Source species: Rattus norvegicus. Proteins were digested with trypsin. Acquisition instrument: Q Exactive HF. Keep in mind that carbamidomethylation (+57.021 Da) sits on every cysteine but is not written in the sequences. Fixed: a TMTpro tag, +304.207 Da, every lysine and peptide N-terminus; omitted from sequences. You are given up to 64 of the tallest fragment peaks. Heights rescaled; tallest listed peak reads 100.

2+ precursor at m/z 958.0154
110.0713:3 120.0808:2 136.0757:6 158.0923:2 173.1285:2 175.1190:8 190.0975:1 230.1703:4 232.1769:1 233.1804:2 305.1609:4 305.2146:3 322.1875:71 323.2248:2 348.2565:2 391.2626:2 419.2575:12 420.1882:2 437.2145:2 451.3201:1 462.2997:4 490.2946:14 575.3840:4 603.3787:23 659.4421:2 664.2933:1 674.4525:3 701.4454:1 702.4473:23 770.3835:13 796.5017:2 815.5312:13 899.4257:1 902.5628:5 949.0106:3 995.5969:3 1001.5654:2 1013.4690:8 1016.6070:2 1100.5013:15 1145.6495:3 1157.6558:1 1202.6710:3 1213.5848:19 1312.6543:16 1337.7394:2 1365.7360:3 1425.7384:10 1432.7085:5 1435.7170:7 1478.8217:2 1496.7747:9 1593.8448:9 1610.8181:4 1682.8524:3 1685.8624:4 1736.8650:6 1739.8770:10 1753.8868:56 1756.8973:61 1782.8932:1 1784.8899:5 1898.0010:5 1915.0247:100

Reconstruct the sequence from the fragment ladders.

Precursor m/z = 958.0154, charge = 2+, neutral mass = 1914.016 Da.

y series read C-terminus first; origin at water plus a proton (19.018):
y1 175.1190: +156.1012 = R
y2 322.1875: +147.0685 = F
y3 437.2145: +115.0270 = D
y(n) 770.3835: +333.1690 = a stretch that the mass alone does not identify
y(n) 899.4257: +129.0422 = E
y(n) 1013.4690: +114.0433 = perhaps N, or G + G
y(n) 1100.5013: +87.0323 = S
y(n) 1213.5848: +113.0835 = L/I
y(n) 1312.6543: +99.0695 = V
y(n) 1425.7384: +113.0841 = L/I
y(n) 1496.7747: +71.0363 = A
From the final y ion to the whole peptide (MH+): 418.25 = N with the terminal +304.21

Series: b; read from: N-terminus; start: a proton (1.007):
b1 419.2575: +418.2502 = N with the terminal +304.21
b2 490.2946: +71.0371 = A
b3 603.3787: +113.0841 = L/I
b4 702.4473: +99.0686 = V
b5 815.5312: +113.0839 = L/I
b6 902.5628: +87.0316 = S
b(n) 1016.6070: +114.0442 = perhaps N, or G + G
b(n) 1145.6495: +129.0425 = E
b(n) 1202.6710: +57.0215 = G
b(n) 1365.7360: +163.0650 = Y
b(n) 1478.8217: +113.0857 = L/I
b(n) 1593.8448: +115.0231 = D
Last b -> MH+ - H2O (whole peptide): 303.17 = perhaps F + R (order unknown)

Sequence with mass gaps: NALVLS<114.0442>EGYLDFR. Mass does not tell L from I, so L stands for either.

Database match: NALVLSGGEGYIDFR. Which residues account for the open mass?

114.0442 = GG (calculated 114.043)
Calculated mass 1914.017 Da; observed 1914.016 Da.

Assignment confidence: almost certain
Fragment annotation: 175.1190 (y1), 322.1875 (y2), 437.2145 (y3), 770.3835 (y6), 899.4257 (y7), 1013.4690 (y9), 1100.5013 (y10), 1213.5848 (y11), 1312.6543 (y12), 1425.7384 (y13), 1496.7747 (y14), 419.2575 (b1), 490.2946 (b2), 603.3787 (b3), 702.4473 (b4), 815.5312 (b5), 902.5628 (b6), 1016.6070 (b8), 1145.6495 (b9), 1202.6710 (b10), 1365.7360 (b11), 1478.8217 (b12), 1593.8448 (b13), 158.0923 (y1-17), 305.1609 (y2-17), 420.1882 (y3-17), 391.2626 (a1), 462.2997 (a2), 575.3840 (a3), 674.4525 (a4), 1337.7394 (a11), 949.0106 (precursor-18^2+), 1915.0247 (precursor), 120.0808 (immonium F), 136.0757 (immonium Y), 305.2146 (tag ion)